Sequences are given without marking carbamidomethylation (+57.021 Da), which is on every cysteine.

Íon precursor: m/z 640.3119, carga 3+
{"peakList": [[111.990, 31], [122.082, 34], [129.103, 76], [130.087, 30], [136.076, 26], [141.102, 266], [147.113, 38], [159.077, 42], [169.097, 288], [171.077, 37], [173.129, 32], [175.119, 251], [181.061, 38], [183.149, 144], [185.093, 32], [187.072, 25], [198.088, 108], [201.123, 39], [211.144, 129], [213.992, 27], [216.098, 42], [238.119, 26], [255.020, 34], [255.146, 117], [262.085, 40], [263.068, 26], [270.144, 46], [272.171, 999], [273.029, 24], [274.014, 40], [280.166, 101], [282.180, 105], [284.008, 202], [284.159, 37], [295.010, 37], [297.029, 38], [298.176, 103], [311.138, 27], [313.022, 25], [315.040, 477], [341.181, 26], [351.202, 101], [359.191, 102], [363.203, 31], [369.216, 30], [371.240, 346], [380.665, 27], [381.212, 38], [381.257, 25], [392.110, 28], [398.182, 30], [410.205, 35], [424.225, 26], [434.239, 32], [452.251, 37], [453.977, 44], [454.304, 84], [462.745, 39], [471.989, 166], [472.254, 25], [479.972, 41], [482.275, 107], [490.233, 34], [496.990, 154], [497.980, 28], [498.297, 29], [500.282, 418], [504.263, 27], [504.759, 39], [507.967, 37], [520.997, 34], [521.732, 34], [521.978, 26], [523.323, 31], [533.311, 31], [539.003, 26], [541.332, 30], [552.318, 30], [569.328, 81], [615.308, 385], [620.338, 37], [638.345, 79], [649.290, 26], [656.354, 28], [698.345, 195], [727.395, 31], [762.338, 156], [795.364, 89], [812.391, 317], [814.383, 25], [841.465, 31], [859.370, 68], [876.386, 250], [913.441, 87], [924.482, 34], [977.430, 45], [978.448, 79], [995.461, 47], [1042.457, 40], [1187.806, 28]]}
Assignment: APLSTVSANTTNM[Oxidation]DEVPR
Posterior probability: 99%
Chemical formula: C78H131N23O31S; Calculated mass: 1917.9102 Da; Mass error: +1.9 ppm; Intensity explained: 65%; Protein: Low density lipoprotein receptor adapter protein 1 (LDLRAP1, Q5SW96); Organism: Homo sapiens; Neutral mass: 1917.914 Da; Residues whose order the peaks leave open: A1-P2, T5-V6, N9-T10
Ions assigned: a2 (141.102); internal SA (159.077); b2 (169.097); internal LS-CO (173.129); y1 (175.119); internal PL-CO (183.149); internal NT-H2O (198.088); internal LS (201.123); internal PL (211.144); internal NT (216.098); y2-NH3 (255.146); internal NM[Oxidation] (262.085); internal M[Oxidation]D (263.068); y2 (272.171); internal PLS-H2O (280.166); b3 (282.180); internal PLS (298.176); b4-H2O (351.202); internal TVSA (359.191); b4 (369.216); y3 (371.240); internal M[Oxidation]DE (392.110); b5-H2O (452.251); y4-H2O (482.275); y4 (500.282); a6 (541.332); b6 (569.328); y5 (615.308); b7-H2O (638.345); b7 (656.354); y6-CH4SO (698.345); b8 (727.395); y6 (762.338); y7-CH4SO (812.391); y7 (876.386); y8-CH4SO (913.441); b10-H2O (924.482); y8 (977.430)

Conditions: Biological source: Homo sapiens. The digesting enzyme was trypsin. Fragmented using HCD.